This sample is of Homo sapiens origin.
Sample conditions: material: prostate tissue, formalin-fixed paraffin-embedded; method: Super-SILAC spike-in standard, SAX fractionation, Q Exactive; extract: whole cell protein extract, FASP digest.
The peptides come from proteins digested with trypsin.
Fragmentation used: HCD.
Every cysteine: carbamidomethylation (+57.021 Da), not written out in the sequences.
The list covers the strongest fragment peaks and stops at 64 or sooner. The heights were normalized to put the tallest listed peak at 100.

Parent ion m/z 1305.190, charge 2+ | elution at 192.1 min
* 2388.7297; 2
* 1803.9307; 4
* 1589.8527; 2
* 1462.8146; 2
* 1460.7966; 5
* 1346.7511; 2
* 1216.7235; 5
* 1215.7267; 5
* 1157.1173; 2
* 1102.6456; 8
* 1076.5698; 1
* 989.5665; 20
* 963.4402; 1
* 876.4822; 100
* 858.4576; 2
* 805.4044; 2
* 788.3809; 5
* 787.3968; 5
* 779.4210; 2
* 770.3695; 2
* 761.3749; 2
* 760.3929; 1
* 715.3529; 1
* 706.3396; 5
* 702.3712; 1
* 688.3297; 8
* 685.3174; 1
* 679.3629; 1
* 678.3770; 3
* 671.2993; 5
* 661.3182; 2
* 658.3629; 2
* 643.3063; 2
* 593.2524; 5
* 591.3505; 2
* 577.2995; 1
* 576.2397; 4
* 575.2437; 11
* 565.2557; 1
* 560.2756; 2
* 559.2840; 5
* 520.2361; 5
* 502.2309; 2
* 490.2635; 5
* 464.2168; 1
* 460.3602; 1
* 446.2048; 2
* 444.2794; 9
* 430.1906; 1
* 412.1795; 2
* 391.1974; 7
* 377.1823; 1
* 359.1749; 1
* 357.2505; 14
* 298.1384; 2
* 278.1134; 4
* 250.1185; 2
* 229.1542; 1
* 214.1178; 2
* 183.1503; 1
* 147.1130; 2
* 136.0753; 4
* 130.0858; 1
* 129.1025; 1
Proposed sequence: ESVNYLVSQQNMLLIPTSFSPLK at M+1 [0.90]
Modifications: none
Elemental formula: C118H190N28O36S
Calculated monoisotopic mass: 2607.3618 Da
Share of listed intensity explained: 85%
Fragment annotation:
* 2388.7297; 2 <?>
* 1803.9307; 4 <y16>
* 1589.8527; 2 <?>
* 1462.8146; 2 <?>
* 1460.7966; 5 <y13>
* 1346.7511; 2 <y12>
* 1216.7235; 5 <y11 iso1>
* 1215.7267; 5 <y11>
* 1157.1173; 2 <?>
* 1102.6456; 8 <y10>
* 1076.5698; 1 <?>
* 989.5665; 20 <y9>
* 963.4402; 1 <?>
* 876.4822; 100 <y8>
* 858.4576; 2 <y8-H2O>
* 805.4044; 2 <b7>
* 788.3809; 5 <b7-NH3>
* 787.3968; 5 <b7-H2O>
* 779.4210; 2 <y7>
* 770.3695; 2 <?>
* 761.3749; 2 <?>
* 760.3929; 1 <?>
* 715.3529; 1 <?>
* 706.3396; 5 <b6>
* 702.3712; 1 <?>
* 688.3297; 8 <b6-H2O>
* 685.3174; 1 <?>
* 679.3629; 1 <?>
* 678.3770; 3 <y6>
* 671.2993; 5 <?>
* 661.3182; 2 <?>
* 658.3629; 2 <?>
* 643.3063; 2 <?>
* 593.2524; 5 <b5>
* 591.3505; 2 <y5>
* 577.2995; 1 <?>
* 576.2397; 4 <b5-NH3>
* 575.2437; 11 <b5-H2O>
* 565.2557; 1 <a5>
* 560.2756; 2 <?>
* 559.2840; 5 <?>
* 520.2361; 5 <int. PTSFS>
* 502.2309; 2 <?>
* 490.2635; 5 <int. VNYL>
* 464.2168; 1 <?>
* 460.3602; 1 <?>
* 446.2048; 2 <?>
* 444.2794; 9 <y4>
* 430.1906; 1 <b4>
* 412.1795; 2 <b4-H2O>
* 391.1974; 7 <int. NYL>
* 377.1823; 1 <int. VNY>
* 359.1749; 1 <int. NML>
* 357.2505; 14 <y3>
* 298.1384; 2 <b3-H2O>
* 278.1134; 4 <int. NY>
* 250.1185; 2 <int. NY-CO>
* 229.1542; 1 <?>
* 214.1178; 2 <int. VN>
* 183.1503; 1 <?>
* 147.1130; 2 <y1>
* 136.0753; 4 <Y immonium>
* 130.0858; 1 <y1-NH3>
* 129.1025; 1 <y1-H2O>